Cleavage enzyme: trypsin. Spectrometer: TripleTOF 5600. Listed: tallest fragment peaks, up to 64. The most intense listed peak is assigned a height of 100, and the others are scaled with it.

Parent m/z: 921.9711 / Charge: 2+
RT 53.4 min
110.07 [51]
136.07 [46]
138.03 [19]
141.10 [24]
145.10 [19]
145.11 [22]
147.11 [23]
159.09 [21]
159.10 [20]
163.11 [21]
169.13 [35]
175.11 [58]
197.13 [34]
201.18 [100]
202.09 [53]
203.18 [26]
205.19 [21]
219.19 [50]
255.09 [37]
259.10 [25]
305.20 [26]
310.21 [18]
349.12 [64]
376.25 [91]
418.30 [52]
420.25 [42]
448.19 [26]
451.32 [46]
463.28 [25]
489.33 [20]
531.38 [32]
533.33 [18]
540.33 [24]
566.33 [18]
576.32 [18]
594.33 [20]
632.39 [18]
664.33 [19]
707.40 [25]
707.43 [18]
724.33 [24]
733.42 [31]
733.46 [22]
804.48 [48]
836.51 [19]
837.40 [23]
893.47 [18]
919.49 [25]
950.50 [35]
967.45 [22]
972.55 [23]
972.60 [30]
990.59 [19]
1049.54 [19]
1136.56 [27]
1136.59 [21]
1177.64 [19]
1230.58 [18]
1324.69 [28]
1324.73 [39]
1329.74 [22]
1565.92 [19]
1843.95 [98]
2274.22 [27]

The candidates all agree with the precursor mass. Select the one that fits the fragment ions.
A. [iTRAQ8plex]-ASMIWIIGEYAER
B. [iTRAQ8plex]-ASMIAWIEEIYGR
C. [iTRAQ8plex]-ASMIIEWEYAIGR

Best fit: A
Matched b and y ions stand at 9 for A, 5 for B and 5 for C.

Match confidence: almost certain, 99%
Annotation: y6 (724.33), y7 (837.40), y8 (950.50), y9 (1136.56), b1 (376.25), b2 (463.28), b3 (594.33), b4 (707.40), b5 (893.47), b3-H2O (576.32), a3 (566.33), Y immonium (136.07), W immonium (159.09)